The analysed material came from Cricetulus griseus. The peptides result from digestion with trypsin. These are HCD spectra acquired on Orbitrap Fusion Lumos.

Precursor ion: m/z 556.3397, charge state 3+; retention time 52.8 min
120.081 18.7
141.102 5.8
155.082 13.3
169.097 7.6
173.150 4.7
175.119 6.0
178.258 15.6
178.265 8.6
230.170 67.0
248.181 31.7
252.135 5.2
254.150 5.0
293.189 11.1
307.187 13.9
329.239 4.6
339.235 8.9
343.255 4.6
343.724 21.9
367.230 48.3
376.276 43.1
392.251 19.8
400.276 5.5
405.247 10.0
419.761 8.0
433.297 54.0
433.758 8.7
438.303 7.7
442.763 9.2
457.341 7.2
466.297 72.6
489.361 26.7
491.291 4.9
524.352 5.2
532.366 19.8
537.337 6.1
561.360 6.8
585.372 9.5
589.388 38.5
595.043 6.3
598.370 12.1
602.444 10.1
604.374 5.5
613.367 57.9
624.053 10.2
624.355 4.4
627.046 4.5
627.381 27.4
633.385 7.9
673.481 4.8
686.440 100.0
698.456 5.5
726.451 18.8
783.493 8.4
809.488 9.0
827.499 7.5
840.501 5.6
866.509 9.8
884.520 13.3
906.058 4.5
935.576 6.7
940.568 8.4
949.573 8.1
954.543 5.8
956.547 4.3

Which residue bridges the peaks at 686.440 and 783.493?
The peaks are 97.053 apart, matching proline (P) with residue mass 97.053.

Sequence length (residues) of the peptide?
Length: 12 residues.

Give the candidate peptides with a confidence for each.
(+229.16)-HVFLTGPPGVGK(+229.16)
P(correct): 99%

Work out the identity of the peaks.
120.081: immonium F | 155.082: int GP | 230.170: tag ion | 252.135: int GPP | 254.150: int PGV | 307.187: b3++ | 339.235: a1 | 343.724: y5++ | 367.230: b1 | 376.276: y1 | 392.251: y6++ | 405.247: b5-H2O++ | 433.297: y2 | 433.758: b6-H2O++ | 438.303: a2 | 442.763: b6++ | 466.297: b2 | 491.291: b7++ | 532.366: y3 | 585.372: a3 | 589.388: y4 | 613.367: b3 | 686.440: y5 | 698.456: a4 | 726.451: b4 | 783.493: y6 | 809.488: b5-H2O | 827.499: b5 | 866.509: b6-H2O | 884.520: b6